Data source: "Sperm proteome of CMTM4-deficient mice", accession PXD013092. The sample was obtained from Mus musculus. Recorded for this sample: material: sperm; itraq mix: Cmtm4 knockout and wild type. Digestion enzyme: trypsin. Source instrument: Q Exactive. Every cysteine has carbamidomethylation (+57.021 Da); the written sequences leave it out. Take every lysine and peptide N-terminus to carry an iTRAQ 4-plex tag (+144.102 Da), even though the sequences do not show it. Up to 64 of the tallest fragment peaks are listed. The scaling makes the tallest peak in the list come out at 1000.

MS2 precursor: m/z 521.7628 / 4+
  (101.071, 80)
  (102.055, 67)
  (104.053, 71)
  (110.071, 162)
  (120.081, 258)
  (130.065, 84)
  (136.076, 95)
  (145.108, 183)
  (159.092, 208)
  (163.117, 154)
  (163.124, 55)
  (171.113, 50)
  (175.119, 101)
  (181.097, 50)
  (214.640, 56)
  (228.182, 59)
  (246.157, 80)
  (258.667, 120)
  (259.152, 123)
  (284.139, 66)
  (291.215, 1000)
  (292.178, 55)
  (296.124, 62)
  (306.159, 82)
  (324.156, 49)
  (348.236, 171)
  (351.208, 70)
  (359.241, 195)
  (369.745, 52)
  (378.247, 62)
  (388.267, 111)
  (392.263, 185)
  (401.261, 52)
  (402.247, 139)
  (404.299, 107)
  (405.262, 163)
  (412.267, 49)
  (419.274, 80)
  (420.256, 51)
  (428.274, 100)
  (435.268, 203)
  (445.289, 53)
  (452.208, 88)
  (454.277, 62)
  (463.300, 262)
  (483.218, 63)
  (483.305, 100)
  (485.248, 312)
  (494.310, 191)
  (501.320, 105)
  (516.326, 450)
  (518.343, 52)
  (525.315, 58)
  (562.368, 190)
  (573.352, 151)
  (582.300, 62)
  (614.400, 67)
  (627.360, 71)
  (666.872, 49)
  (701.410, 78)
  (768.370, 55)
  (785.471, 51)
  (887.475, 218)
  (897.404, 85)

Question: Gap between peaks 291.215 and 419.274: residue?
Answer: A residue mass of 128.059, that of glutamine (Q), matches the observed gap of 128.059.

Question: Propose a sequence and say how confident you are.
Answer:
- NPEPWEMVDPTQPQK, almost certain

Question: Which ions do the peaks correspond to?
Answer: 291.215 y1; 516.326 y3; 485.248 b3; 159.092 immonium W; 145.108 cleaved tag; 402.247 y2-NH3; 259.152 b1; 258.667 y3²⁺; 101.071 immonium Q; 419.274 y2; 627.360 y4-NH3; 104.053 immonium M; 102.055 immonium E; 582.300 b4; 401.261 y2-H2O; 324.156 internal PEP

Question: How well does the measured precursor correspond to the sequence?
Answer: Calc. m/z 521.7645, error -3.2 ppm.